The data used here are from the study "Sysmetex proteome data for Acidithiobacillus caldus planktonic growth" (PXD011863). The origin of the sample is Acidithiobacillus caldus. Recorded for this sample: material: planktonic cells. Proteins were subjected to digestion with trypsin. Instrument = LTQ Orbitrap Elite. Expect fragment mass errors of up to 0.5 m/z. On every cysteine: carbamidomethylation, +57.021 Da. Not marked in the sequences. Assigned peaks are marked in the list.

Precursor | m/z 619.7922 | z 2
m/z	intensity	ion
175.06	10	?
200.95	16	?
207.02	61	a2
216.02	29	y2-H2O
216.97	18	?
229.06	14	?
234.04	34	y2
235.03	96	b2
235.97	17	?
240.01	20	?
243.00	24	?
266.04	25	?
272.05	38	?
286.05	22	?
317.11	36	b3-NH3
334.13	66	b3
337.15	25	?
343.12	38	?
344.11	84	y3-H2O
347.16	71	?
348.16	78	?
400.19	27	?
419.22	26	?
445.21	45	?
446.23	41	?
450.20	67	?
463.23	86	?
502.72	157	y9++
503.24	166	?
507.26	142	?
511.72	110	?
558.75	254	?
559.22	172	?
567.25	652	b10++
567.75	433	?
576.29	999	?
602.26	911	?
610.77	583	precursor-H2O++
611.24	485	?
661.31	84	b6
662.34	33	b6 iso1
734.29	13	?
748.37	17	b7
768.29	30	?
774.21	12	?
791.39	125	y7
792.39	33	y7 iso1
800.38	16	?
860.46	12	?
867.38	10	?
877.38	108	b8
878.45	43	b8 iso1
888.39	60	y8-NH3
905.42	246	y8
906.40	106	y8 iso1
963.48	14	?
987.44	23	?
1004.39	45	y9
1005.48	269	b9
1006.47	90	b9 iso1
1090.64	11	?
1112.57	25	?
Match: AYVNGRSEQQS
Reliability: confident, 99%
Elemental formula: C50H79N17O20
Intensity explained: 40%
Bonds covered: 8 of 10
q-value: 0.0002
Source protein: Integration host factor subunit alpha (ihfA, A0A1E7YR93)
Species: Acidithiobacillus caldus
Measured neutral mass: 1237.570 Da
Residues the ladder does not order: A1-Y2, G5-R6